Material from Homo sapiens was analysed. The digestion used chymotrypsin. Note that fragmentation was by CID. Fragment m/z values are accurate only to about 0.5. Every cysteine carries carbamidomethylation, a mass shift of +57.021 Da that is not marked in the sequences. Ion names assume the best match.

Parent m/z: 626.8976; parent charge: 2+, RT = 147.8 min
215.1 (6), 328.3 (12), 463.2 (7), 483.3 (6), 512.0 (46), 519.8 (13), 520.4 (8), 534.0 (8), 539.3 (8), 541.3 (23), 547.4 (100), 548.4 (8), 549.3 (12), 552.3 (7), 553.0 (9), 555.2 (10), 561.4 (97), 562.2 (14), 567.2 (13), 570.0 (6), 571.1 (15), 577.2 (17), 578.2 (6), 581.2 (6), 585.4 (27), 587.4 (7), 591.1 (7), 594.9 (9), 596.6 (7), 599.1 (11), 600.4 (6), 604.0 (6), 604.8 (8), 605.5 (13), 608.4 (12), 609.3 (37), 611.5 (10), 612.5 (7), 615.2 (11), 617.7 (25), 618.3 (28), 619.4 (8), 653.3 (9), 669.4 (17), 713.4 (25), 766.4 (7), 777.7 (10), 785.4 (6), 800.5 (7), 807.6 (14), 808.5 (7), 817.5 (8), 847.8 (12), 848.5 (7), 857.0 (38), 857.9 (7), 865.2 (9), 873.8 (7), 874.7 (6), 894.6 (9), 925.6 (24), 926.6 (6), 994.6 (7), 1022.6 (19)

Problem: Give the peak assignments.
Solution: 215.1 -> b2; 328.3 -> b3; 512.0 -> b9^2+; 519.8 -> y9^2+; 561.4 -> b10^2+; 600.4 -> y5; 653.3 -> b6; 713.4 -> y6; 766.4 -> b7; 894.6 -> b8; 925.6 -> y8; 926.6 -> y8 M+1; 994.6 -> a9; 1022.6 -> b9

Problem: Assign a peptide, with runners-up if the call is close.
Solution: TLLPDLIQKVL - almost certain

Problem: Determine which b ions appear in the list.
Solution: b2, b3, b6, b7, b8, b9 and b10.

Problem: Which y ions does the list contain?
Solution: y5, y6, y8 and y9.

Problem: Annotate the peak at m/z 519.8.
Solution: m/z 519.8 is due to y9^2+, that is, the last 9 residues (LPDLIQKVL), charge 2+.

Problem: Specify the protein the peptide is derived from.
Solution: Puromycin-sensitive aminopeptidase (NPEPPS, P55786), residues 786 to 796.